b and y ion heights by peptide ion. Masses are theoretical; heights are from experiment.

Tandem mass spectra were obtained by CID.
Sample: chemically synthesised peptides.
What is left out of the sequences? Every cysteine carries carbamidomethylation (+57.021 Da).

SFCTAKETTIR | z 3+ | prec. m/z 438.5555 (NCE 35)
175.12  1 "y1", 195.13  1 "y3 2+", 235.11  12 "b2", 245.65  1 "y4 2+", 288.20  2 "y2", 310.17  1 "y5 2+",
348.16  1 "b6 2+", 374.22  2 "y6 2+", 389.25  5 "y3", 395.14  5 "b3", 409.74  7 "y7 2+", 412.68  2 "b7 2+",
460.26  8 "y8 2+", 463.21  2 "b8 2+", 490.30  3 "y4", 496.19  1 "b4", 513.73  1 "b9 2+", 540.28  100 "y9 2+",
567.22  1 "b5", 570.27  1 "b10 2+", 613.81  5 "y10 2+", 619.34  3 "y5", 695.32  1 "b6", 747.44  1 "y6",
818.47  1 "y7", 824.36  1 "b7", 925.41  1 "b8", 1026.46  1 "b9"

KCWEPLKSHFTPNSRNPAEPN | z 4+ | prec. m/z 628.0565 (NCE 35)
230.11  100 "y2", 238.11  1 "b3 2+", 289.13  1 "b2", 343.84  1 "b8 3+", 351.16  1 "b5 2+", 359.16  7 "y3",
389.53  1 "b9 3+", 399.20  1 "y7 2+", 430.19  1 "y4", 438.55  1 "b10 3+", 442.71  1 "y8 2+", 471.75  1 "b7 2+",
472.24  10 "b11 3+", 475.21  1 "b3", 494.24  1 "y13 3+", 504.59  1 "b12 3+", 515.26  1 "b8 2+", 523.25  1 "y14 3+",
527.25  4 "y5", 542.60  3 "b13 3+", 548.26  34 "y10 2+", 583.79  5 "b9 2+", 598.79  2 "y11 2+", 603.64  1 "y16 3+",
604.25  3 "b4", 641.29  2 "y6", 657.33  4 "b10 2+", 661.66  22 "b16 3+", 672.32  1 "y12 2+", 694.01  3 "b17 3+",
701.31  1 "b5", 707.85  24 "b11 2+", 756.38  3 "b12 2+", 760.70  9 "b19 3+", 784.37  1 "y14 2+", 794.37  11 "y20 3+",
797.39  1 "y7", 813.40  1 "b13 2+", 814.39  2 "b6", 848.41  1 "y15 2+", 856.91  1 "b14 2+", 884.42  1 "y8",
942.49  1 "b7", 953.48  1 "y17 2+", 991.99  1 "b16 2+", 998.47  1 "y9", 1018.00  1 "y18 2+", 1029.52  1 "b8",
1095.52  2 "y10", 1140.55  1 "b19 2+", 1196.57  1 "y11", 1313.65  1 "b10"

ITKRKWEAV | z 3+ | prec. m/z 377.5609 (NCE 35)
118.09  4 "y1", 172.12  1 "b3 2+", 189.12  1 "y2", 215.14  2 "b2", 250.17  1 "b4 2+", 314.22  1 "b5 2+",
318.17  1 "y3", 343.23  1 "b3", 394.72  1 "y6 2+", 407.26  1 "b6 2+", 458.77  22 "y7 2+", 471.78  10 "b7 2+",
504.25  1 "y4", 507.30  100 "b8 2+", 509.30  69 "y8 2+", 627.43  1 "b5", 632.34  1 "y5", 788.44  1 "y6",
813.51  1 "b6"